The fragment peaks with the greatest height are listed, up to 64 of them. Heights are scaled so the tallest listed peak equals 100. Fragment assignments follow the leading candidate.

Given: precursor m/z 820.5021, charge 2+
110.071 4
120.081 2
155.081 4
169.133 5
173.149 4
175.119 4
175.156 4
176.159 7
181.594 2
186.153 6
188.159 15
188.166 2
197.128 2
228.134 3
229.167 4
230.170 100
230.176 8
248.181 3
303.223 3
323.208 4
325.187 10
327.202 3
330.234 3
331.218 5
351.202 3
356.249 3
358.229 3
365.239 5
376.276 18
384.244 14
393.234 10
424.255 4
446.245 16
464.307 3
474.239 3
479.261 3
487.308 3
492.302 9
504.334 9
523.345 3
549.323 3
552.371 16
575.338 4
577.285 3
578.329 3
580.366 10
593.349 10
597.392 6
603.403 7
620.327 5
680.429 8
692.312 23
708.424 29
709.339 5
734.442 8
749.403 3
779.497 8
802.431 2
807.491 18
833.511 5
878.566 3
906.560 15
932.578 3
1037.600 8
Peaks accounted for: whole tag at 230.170, internal PVQ at 325.187, internal VQV at 327.202, a(2) at 356.249, y(1) at 376.276, b(2) at 384.244, internal PVQV at 424.255, y(2)-NH3 at 487.308, y(2) at 504.334, a(4) at 552.371, b(4) at 580.366, y(3) at 603.403, a(5) at 680.429, b(5) at 708.424, y(4) at 734.442, a(6) at 779.497, b(6) at 807.491, y(5) at 833.511, a(7) at 878.566, b(7) at 906.560, y(6) at 932.578, b(8) at 1037.600
Peptide: [TMT6plex]-PGPVQVVMVQK[TMT6plex] (99%)
PTMs: a TMT 6/10/11-plex tag on the N-terminus and a TMT 6/10/11-plex tag on K11 | Molecular formula: C69[13C]8H132N16[15N]2O18S | Intensity explained: 58% | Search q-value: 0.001 | Protein: Atlastin GTPase 3 (ATL3, A0A0B8RTX1) | Organism: Sus scrofa | Neutral mass: 1638.990 Da

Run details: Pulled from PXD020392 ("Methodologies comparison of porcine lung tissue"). The sample originates from Sus scrofa domesticus. Sample details: material: lung tissue; tmt mix: control and hydrogen sulfide inhalation lung samples; fraction: fraction 4. The digestion used trypsin. Setup: Orbitrap Fusion Lumos, HCD.